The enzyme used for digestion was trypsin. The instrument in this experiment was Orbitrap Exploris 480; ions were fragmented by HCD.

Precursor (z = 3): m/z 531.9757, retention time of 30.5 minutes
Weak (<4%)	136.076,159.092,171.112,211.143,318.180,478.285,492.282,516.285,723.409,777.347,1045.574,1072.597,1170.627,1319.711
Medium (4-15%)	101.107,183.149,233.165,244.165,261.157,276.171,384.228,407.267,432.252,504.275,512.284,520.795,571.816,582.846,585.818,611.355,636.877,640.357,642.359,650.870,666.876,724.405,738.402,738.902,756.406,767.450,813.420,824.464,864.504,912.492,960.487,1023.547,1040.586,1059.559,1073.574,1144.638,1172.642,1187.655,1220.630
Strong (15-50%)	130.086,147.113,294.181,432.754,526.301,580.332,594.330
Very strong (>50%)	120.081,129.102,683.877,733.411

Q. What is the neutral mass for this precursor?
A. Neutral mass = 3 × (m/z − 1.00728) = 1592.905 Da.

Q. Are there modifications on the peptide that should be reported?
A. No reportable modification.

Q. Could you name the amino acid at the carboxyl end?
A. Lysine, i.e. K.

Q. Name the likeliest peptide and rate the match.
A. KVSDRLAGGVGFLFK - high, 99%

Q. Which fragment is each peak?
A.
101.107	a1
120.081	F immonium
129.102	y1-H2O
130.086	y1-NH3
147.113	y1
211.143	b2-NH3
276.171	y2-H2O
294.181	y2
318.180	int GFL
384.228	y7^2+
407.267	y3
492.282	b10^2+
512.284	b11-NH3^2+
520.795	b11^2+
526.301	precursor-NH3^3+
582.846	y11^2+
585.818	b12-NH3^2+
594.330	b12^2+
611.355	y5
640.357	y12^2+
642.359	b13-NH3^2+
650.870	b13^2+
683.877	y13^2+
724.405	b14^2+
733.411	y14^2+
767.450	y7
824.464	y8
1023.547	b11-NH3
1040.586	b11
1170.627	b12-NH3
1187.655	b12

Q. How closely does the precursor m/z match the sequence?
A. The m/z should be 531.9752 in theory, so the error is +0.9 ppm.